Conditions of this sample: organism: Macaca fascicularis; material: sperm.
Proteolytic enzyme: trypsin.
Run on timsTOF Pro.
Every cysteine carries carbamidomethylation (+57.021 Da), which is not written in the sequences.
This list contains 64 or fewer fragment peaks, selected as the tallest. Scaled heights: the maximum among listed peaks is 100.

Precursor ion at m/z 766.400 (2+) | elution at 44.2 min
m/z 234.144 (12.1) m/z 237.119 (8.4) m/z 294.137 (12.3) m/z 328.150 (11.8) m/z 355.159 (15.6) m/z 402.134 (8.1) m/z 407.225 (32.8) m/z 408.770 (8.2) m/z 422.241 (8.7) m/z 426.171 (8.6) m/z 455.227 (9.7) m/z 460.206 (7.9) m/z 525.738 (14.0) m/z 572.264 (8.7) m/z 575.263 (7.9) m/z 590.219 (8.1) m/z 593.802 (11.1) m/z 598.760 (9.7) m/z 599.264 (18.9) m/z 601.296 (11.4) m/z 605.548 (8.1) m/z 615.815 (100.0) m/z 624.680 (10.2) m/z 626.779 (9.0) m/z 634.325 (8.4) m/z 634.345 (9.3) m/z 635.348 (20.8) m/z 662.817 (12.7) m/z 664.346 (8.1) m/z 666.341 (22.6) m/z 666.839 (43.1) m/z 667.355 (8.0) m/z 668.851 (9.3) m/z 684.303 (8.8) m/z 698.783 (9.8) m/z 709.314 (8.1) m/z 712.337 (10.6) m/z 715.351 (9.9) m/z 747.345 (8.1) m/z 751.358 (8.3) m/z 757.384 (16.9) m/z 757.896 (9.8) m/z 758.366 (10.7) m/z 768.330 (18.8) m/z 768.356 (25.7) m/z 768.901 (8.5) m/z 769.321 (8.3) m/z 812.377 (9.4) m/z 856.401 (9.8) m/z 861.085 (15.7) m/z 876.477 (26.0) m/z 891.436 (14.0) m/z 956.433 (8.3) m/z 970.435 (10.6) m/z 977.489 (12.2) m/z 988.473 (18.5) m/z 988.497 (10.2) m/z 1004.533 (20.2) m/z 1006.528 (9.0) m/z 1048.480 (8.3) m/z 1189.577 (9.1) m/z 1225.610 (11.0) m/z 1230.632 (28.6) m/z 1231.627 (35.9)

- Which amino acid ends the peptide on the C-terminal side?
  K, lysine.

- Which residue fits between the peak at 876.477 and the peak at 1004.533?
  The gap equals 128.056 and corresponds to glutamine (Q), which has a residue mass of 128.059.

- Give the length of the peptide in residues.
  13 amino acid residues.

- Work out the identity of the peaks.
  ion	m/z
y3	407.23
y5	634.35
y7	876.48
y8	1004.53
y10	1230.63
y10++	615.82
y11++	666.34
parent-H2O++	757.38
int TPE	328.15
int PEQ	355.16
y10 isotope	1231.63

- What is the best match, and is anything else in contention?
  SLTPEQIENIYPK
Certainty: firm, 99%

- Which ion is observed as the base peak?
  That's y10++ at m/z 615.815, in other words the last 10 residues (PEQIENIYPK), charge 2+.